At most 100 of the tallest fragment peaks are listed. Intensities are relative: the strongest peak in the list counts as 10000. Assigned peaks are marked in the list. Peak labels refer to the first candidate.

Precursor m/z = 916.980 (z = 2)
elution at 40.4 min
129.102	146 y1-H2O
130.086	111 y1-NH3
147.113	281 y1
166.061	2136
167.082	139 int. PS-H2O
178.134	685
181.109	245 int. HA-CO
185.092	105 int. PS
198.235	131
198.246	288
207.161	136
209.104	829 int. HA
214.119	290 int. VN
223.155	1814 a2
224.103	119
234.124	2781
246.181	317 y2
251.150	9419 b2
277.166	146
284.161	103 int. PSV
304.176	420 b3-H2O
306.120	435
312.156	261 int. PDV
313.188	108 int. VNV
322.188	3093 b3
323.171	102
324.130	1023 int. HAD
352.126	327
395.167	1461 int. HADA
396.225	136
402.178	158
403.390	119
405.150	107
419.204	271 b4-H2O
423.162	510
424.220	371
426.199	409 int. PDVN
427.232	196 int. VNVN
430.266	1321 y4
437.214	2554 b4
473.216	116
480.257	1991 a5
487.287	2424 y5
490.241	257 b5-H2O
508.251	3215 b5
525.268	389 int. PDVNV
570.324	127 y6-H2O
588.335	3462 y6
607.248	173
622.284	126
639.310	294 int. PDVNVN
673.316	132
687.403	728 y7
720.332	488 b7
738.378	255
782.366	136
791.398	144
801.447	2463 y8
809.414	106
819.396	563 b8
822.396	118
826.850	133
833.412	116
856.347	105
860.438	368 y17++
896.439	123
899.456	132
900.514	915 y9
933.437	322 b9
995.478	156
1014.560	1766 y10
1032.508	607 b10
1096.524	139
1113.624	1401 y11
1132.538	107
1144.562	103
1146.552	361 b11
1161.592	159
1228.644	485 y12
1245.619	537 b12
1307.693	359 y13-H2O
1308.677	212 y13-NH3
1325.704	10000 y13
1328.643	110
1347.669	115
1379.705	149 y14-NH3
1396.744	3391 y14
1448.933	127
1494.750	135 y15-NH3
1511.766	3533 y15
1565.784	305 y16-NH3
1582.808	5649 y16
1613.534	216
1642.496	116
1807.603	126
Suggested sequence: LHADAPDVNVNVTGPSVK [secure, 99%]
Monoisotopic mass: 1831.9428 Da
Explained intensity: 86%
From protein: Neuroblast differentiation-associated protein AHNAK (A0A913KUR9)
Residues: 516-533

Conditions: Sample from Schistosoma mansoni. Conditions of this sample: material: esophageal fragment; time: adult, 45 days after mouse infection. The proteins were cleaved with trypsin.